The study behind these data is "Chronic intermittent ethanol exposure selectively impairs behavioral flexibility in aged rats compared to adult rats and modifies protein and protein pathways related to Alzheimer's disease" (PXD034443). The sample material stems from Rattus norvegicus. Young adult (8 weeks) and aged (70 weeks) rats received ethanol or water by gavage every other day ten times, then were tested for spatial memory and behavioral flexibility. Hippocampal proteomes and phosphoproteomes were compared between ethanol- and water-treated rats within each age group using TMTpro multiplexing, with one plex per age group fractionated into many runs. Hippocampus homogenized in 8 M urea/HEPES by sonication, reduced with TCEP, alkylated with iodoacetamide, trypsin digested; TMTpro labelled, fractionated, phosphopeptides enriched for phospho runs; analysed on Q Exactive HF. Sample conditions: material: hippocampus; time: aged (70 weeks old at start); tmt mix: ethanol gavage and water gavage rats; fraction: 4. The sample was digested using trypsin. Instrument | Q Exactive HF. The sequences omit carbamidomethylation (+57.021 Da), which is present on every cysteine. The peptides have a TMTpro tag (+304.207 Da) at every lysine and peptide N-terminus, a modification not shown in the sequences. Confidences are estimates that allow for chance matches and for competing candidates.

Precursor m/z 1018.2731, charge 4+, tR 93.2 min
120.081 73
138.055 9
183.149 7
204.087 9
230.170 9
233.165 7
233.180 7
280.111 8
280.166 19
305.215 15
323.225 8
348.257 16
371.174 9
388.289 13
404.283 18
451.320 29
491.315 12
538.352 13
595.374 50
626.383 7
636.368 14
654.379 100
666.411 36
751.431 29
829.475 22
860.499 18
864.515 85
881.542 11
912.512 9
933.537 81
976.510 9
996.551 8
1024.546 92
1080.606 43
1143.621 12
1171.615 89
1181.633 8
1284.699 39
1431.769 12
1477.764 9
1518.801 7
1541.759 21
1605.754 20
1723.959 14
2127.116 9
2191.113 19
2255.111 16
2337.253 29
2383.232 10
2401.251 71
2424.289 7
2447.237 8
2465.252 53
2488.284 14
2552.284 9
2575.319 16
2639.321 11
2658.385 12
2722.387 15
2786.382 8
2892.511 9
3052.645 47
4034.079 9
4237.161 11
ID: VSYPLCFIFSSPLGCKPEQQM(+15.99)M(+15.99)YAGSK
Conf.: 0.99
Other candidates: none in contention
PTMs: oxidation on M21 and oxidation on M22 | Molecular formula: C164[13C]21H288N36[15N]6O51S4 | Calculated mass: 4069.0643 Da | Error: -0.2 ppm | Matched intensity: 72% | Bond coverage: 19 of 26 | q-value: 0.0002 | From protein: Glia maturation factor beta (Gmfb, Q63228) | Precursor neutral mass: 4069.063 Da
Peaks accounted for:
120.081 73 Imm-F
138.055 9 ?
183.149 7 ?
204.087 9 ?
230.170 9 ?
233.165 7 ?
233.180 7 ?
280.111 8 ?
280.166 19 ?
305.215 15 intact tag
323.225 8 ?
348.257 16 ?
371.174 9 PLC internal
388.289 13 ?
404.283 18 b1
451.320 29 y1
491.315 12 b2
538.352 13 y2
595.374 50 y3
626.383 7 a3
636.368 14 b3-H2O
654.379 100 b3
666.411 36 y4
751.431 29 b4
829.475 22 y5
860.499 18 PLGCK internal
864.515 85 b5
881.542 11 ?
912.512 9 y6-CH4SO
933.537 81 ?
976.510 9 y6
996.551 8 a6
1024.546 92 b6
1080.606 43 ?
1143.621 12 a7
1171.615 89 b7
1181.633 8 ?
1284.699 39 b8
1431.769 12 b9
1477.764 9 ?
1518.801 7 b10
1541.759 21 y11-CH4SO
1605.754 20 y11
1723.959 14 ?
2127.116 9 ?
2191.113 19 y14-CH4SO
2255.111 16 y14
2337.253 29 ?
2383.232 10 ?
2401.251 71 y16-CH4SO
2424.289 7 ?
2447.237 8 y16-H2O
2465.252 53 y16
2488.284 14 y17-CH4SO
2552.284 9 y17
2575.319 16 y18-CH4SO
2639.321 11 y18
2658.385 12 ?
2722.387 15 y19-CH4SO
2786.382 8 y19
2892.511 9 ?
3052.645 47 ?
4034.079 9 ?
4237.161 11 ?